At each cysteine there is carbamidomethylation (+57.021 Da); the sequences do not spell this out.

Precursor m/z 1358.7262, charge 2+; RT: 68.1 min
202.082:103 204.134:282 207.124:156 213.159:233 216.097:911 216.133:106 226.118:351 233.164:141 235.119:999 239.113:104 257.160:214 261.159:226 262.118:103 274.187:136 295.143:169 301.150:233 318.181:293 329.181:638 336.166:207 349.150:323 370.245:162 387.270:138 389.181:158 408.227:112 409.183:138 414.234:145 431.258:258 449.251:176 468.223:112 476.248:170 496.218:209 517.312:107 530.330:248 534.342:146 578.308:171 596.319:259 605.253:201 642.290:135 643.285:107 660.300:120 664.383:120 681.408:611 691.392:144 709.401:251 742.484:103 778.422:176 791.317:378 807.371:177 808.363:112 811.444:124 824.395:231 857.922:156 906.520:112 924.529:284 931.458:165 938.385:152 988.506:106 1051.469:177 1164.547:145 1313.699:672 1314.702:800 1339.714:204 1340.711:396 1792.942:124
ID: SKPHTLFLPQYTDADFILVVLNGK, highly likely, 90%
Chemical formula: C128H198N30O35; Theoretical neutral mass: 2715.4636 Da; Precursor mass error: -9.5 ppm; Share of listed intensity explained: 18%; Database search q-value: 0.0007; Neutral mass: 2715.438 Da; Order not shown by the fragments: S1-K2, P3-L6, P9-D15, L18-V19, G23-K24
Fragment annotation:
ion	m/z
y2	204.134
b2	216.133
y3-NH3	301.150
y3	318.181
y4-NH3	414.234
y4	431.258
y5	530.330
b6	664.383
y7	742.484
b7	811.444
b15^2	857.922
b8-H2O	906.520
b8	924.529
b16^2	931.458
y16	1792.942

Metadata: Digested with trypsin. Fragmentation = HCD.